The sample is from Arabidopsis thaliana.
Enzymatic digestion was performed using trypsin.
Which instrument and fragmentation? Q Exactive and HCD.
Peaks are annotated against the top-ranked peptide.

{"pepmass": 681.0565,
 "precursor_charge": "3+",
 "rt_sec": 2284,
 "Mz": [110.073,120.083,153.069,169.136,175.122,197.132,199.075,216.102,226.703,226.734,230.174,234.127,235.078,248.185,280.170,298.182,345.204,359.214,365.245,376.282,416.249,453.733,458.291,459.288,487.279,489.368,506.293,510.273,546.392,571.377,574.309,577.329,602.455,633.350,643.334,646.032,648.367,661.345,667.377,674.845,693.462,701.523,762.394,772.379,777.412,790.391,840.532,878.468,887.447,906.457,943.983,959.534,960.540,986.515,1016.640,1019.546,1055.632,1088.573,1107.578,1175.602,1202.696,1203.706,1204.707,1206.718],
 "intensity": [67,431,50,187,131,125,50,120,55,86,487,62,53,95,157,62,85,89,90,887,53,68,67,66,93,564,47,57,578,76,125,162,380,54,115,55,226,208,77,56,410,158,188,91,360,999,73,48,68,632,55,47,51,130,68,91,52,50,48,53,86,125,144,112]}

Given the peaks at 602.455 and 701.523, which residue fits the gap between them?
Gap of 99.068 observed, consistent with residue mass 99.068 for valine (V).

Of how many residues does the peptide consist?
Length: 14 residues.

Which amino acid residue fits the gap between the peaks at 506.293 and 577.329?
Observed 71.036, residue mass 71.037, matched to alanine (A).

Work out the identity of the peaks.
376.282: y1; 489.368: y2; 602.455: y3; 701.523: y4; 506.293: b2; 577.329: b3; 648.367: b4; 777.412: b5; 906.457: b6; 1019.546: b7; 1088.573: b8-H2O; 1175.602: b9-H2O; 878.468: a6; 120.083: immonium F; 230.174: whole tag

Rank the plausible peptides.
[TMT6plex]-EFAAEEISSM[Oxidation]VLIK[TMT6plex] [0.99]

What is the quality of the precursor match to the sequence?
The error is +12.6 ppm, given a calculated m/z of 681.0479.

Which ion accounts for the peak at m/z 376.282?
That's y1 at m/z 376.282, in other words the last residue (K), charge 1+.